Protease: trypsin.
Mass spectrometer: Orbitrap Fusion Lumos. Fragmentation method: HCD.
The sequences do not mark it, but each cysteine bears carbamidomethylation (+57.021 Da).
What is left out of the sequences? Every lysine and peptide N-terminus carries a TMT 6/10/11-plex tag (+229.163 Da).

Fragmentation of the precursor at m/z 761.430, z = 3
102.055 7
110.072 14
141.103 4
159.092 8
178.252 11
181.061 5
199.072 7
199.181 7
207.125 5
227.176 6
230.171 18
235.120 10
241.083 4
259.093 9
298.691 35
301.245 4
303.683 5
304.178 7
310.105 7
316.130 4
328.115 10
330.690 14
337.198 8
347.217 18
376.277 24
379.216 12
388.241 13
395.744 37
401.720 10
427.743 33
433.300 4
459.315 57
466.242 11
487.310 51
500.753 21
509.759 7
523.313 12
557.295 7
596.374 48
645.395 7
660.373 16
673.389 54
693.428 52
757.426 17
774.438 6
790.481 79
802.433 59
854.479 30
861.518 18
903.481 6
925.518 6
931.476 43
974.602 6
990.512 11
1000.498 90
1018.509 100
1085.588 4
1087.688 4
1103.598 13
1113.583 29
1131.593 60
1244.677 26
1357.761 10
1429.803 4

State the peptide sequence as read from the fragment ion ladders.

Since the precursor at m/z 761.430 has charge 3+, its neutral mass is 2281.268 Da.

Start at 19.018 (water plus a proton) and follow the y series from the C-terminus:
y1 376.277: +357.259 = K(+229.16)
y2 523.313: +147.036 = M(+15.99)
y3 660.373: +137.060 = H
y4 757.426: +97.053 = P
y5 854.479: +97.053 = P
y6 925.518: +71.039 = A
The gap from the last y ion to the whole peptide (MH+) is 1356.76, which corresponds to a gap of unknown composition

b ions: N-terminus first, starting mass one proton (1.007):
b2 388.241: +387.234 = a mass that would fit A + S, or G + T, after taking off the terminal +229.16
b3 487.310: +99.069 = V
b4 673.389: +186.079 = W
b5 802.433: +129.044 = E
b6 931.476: +129.043 = E
b7 1018.509: +87.033 = S
b8 1131.593: +113.084 = L/I
b9 1244.677: +113.084 = L/I
b10 1357.761: +113.084 = L/I

Reading, N- to C-terminus: <387.234>VWEESLLLAPPHM[Oxidation]K (unresolved stretches are given as masses). Mass does not tell L from I, so L stands for either.

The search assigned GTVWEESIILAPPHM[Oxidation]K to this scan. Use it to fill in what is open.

387.234 Da is [TMT6plex]-GT, whose residues add up to 387.232.
The whole peptide comes to 2281.255 Da, against 2281.268 measured.

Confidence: very strong, 99%
Interpreted peaks:
y1: 376.28
y2: 523.31
y3: 660.37
y3++: 330.69
y4: 757.43
y4++: 379.22
y5: 854.48
y5++: 427.74
y6: 925.52
b2: 388.24
b3: 487.31
b4: 673.39
b5: 802.43
b6: 931.48
b7: 1018.51
b8: 1131.59
b9: 1244.68
b10: 1357.76
y3-CH4SO: 596.37
y3-CH4SO++: 298.69
y4-CH4SO: 693.43
y4-CH4SO++: 347.22
y5-CH4SO: 790.48
y5-CH4SO++: 395.74
y6-CH4SO: 861.52
y7-CH4SO: 974.60
y8-CH4SO: 1087.69
b7-H2O: 1000.50
b8-H2O: 1113.58
a3: 459.32
a4: 645.40
a5: 774.44
a6: 903.48
a7: 990.51
a8: 1103.60
int(II-CO): 199.18
int(PH-CO): 207.13
int(II): 227.18
int(PH): 235.12
int(EE-H2O): 241.08
int(EE): 259.09
int(WE): 316.13
immonium E: 102.06
immonium H: 110.07
immonium W: 159.09
intact tag: 230.17